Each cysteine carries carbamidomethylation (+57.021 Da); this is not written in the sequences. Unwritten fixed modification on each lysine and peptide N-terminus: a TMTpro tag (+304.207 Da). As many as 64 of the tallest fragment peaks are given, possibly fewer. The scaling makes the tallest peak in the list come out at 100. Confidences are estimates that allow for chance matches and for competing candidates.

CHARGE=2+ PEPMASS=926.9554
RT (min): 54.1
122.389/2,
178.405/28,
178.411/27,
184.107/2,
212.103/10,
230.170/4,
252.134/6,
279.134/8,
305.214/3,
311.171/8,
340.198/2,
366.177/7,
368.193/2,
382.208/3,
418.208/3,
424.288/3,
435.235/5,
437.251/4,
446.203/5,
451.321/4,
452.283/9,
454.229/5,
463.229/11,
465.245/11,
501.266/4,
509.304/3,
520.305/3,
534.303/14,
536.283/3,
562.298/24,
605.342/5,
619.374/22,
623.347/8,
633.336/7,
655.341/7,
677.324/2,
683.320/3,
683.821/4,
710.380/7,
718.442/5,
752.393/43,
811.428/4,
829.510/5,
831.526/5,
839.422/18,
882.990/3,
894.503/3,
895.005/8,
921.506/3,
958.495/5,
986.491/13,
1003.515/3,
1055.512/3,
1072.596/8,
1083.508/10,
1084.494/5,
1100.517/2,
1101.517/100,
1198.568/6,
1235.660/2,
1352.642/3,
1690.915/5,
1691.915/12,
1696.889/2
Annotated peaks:
1101.517 → b7
752.393 → y8
562.298 → int PPGPNV
839.422 → b5
986.491 → b6
463.229 → int PPGPN
465.245 → int PGPNV
1083.508 → b7-H2O
212.103 → int PN
452.283 → b1
623.347 → b3
311.171 → int PNV
366.177 → int PGPN
710.380 → b4
655.341 → y7
252.134 → int PPG
1198.568 → b8
958.495 → a6
1084.494 → b7-NH3
605.342 → b3-H2O
501.266 → y5
811.428 → a5
1352.642 → b10
305.214 → tag ion
424.288 → a1
536.283 → int PGPNVA
382.208 → int PNVA
509.304 → b2
184.107 → int PN-CO
368.193 → int GPNV
Shortlist:
* FGNSEFDPPGPNVAT	0.99
PTMs: only the fixed ones; Precursor mass error: -0.1 ppm; Matched intensity: 61%; Cleavages seen: 9 of 14; Source protein: Eukaryotic translation initiation factor 3 subunit G (EIF3G, O75821); Protein's organism: Homo sapiens; Observed mass: 1851.896 Da; Order not fixed by the main ion series: P9-G10, P11-T15

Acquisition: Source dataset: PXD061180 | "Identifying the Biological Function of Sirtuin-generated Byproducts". Biological source: Homo sapiens. The sample: strain: HCT116; material: cell lysate; extract: soluble fraction after 48-58 °C heat gradient; multiplexed treatments: water control, O-acetyl-ADP-ribose, ADP-ribose, nicotinamide, NAD, AMP (1 mM each). enzyme=trypsin. Instrument used: Orbitrap Fusion Lumos. Fragmentation used: HCD.